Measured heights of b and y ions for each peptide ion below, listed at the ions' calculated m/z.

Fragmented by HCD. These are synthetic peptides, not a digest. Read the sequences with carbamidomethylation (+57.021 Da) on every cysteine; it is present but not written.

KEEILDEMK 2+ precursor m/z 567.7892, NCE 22
(147.113, 25) y1
(258.145, 8) b2
(278.153, 79) y2
(387.187, 25) b3
(407.196, 38) y3
(500.271, 8) b4
(522.223, 12) y4
(613.356, 8) b5
(635.307, 21) y5
(728.383, 42) b6
(748.391, 17) y6
(857.425, 54) b7
(877.434, 50) y7
(988.466, 29) b8
(1006.476, 100) y8

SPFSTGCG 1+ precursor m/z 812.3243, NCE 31
(185.092, 75) b2
(236.070, 55) y2
(293.091, 43) y3
(332.160, 100) b3
(394.139, 27) y4
(419.193, 52) b4
(481.171, 31) y5
(577.262, 20) b6
(725.292, 33) y7

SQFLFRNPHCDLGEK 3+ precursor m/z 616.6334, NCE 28
(147.113, 11) y1
(216.098, 52) b2
(276.155, 2) y2
(333.177, 6) y3
(363.166, 14) b3
(429.692, 2) y7++
(446.261, 20) y4
(478.219, 10) y8++
(561.288, 4) y5
(613.291, 7) y10++
(686.825, 25) y11++
(701.820, 13) b11++
(721.319, 13) y6
(743.367, 33) y12++
(758.362, 2) b12++
(786.872, 6) b13++
(816.901, 100) y13++
(851.394, 13) b14++
(858.377, 4) y7
(893.463, 8) b7
(955.430, 4) y8